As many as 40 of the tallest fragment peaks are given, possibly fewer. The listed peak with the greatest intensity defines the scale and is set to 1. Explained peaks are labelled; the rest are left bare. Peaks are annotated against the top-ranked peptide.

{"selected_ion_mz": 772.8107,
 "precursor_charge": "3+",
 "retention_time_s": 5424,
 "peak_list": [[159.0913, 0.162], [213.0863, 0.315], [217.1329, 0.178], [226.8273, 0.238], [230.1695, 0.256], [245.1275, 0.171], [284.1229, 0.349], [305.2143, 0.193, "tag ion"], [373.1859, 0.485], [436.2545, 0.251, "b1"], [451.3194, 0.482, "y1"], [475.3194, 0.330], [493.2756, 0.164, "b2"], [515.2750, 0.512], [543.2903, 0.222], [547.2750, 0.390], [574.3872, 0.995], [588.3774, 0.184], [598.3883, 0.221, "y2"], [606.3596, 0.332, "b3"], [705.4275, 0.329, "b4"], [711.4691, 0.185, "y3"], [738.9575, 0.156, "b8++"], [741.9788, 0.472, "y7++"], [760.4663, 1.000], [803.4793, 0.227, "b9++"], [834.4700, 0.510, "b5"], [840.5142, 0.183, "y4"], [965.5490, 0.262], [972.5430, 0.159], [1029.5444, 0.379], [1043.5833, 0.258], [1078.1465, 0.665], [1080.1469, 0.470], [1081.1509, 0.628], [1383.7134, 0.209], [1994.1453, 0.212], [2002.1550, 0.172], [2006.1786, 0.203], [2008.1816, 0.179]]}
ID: (tmtpro)-MGLVEPLK(tmtpro)ELFK(tmtpro)
ID confidence: almost certain
Runners-up: -
PTMs: a TMTpro tag on the N-terminus, a TMTpro tag on K8 and a TMTpro tag on K12
Elemental formula: C90[13C]21H185N17[15N]6O26S
Precursor mass error: -0.2 ppm
Explained intensity: 28%
Bonds covered: 9 of 11
Likely co-fragmented peptide: (tmtpro)-GIVWPDAIAPFQVAILPM(ox)NM(ox)HK(tmtpro) (4+, m/z 772.93): b2 (475.3194), b3 (574.3872), y2 (588.3774), b4 (760.4663), b6 (972.5430), b7 (1043.5833)

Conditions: Digestion was done with trypsin. Tandem mass spectra were obtained on Orbitrap Fusion Lumos.